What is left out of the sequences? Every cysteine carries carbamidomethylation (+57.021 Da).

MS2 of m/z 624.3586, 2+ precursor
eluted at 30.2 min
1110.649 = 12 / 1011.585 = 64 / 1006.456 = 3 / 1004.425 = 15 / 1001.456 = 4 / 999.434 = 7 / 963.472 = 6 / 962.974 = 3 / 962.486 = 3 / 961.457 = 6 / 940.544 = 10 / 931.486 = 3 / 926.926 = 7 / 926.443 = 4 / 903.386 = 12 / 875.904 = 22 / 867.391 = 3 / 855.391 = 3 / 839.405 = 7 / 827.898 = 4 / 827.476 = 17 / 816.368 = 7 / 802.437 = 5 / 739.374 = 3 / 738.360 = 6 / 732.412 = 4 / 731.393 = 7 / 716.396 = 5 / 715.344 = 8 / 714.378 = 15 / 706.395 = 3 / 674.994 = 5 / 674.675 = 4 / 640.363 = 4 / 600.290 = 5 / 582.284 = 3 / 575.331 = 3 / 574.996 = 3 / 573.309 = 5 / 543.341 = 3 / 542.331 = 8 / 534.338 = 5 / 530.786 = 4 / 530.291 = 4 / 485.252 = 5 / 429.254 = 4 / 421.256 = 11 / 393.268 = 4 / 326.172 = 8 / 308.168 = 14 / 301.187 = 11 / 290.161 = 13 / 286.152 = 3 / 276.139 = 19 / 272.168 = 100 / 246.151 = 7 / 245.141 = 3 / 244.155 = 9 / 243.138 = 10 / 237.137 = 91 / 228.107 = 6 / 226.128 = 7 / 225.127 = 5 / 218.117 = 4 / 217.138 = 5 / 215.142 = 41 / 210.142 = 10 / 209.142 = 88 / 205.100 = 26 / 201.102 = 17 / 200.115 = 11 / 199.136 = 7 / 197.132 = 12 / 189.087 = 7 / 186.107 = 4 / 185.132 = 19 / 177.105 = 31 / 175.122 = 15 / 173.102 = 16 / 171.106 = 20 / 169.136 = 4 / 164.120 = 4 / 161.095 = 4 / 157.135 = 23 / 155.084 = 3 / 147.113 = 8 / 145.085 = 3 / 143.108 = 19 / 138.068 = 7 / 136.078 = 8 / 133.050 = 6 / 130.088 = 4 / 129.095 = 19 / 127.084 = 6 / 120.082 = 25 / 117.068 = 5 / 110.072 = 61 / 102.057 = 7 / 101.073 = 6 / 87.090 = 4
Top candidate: HVAILGDLQGPK (very strong)
PTMs: none; Calculated monoisotopic mass: 1246.7034 Da; Error: -0.6 ppm; Intensity explained: 35%; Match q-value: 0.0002; Protein: Pyruvate kinase II (pykA, P21599); Residues: 64-75; Organism: Escherichia coli; Measured neutral mass: 1246.703 Da; Order not shown by the fragments: G6-D7, L8-Q9, G10-P11
Annotation:
147.113,y1
301.187,y3
542.331,y5
714.378,y7
827.476,y8
940.544,y9
1011.585,y10
1110.649,y11
237.137,b2
308.168,b3
421.256,b4
534.338,b5
706.395,b7
130.088,y1-NH3
290.161,b3-H2O
209.142,a2
110.072,imm. H

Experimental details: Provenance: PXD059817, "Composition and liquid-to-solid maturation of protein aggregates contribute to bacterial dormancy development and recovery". The sample originates from Escherichia coli. The study examines how protein aggregation, especially of energy-related proteins, drives ATP depletion and dormancy in Escherichia coli, and how aggregates mature from liquid-like condensates to solid aggregates during the transition from persister to viable-but-nonculturable state. Insoluble protein aggregates were isolated from cultures and analysed by proteomics; only one run is deposited. Sample details: material: cells; extract: insoluble protein aggregates (detergent-washed pellet). Cleavage enzyme: trypsin. Which instrument? Q Exactive HF.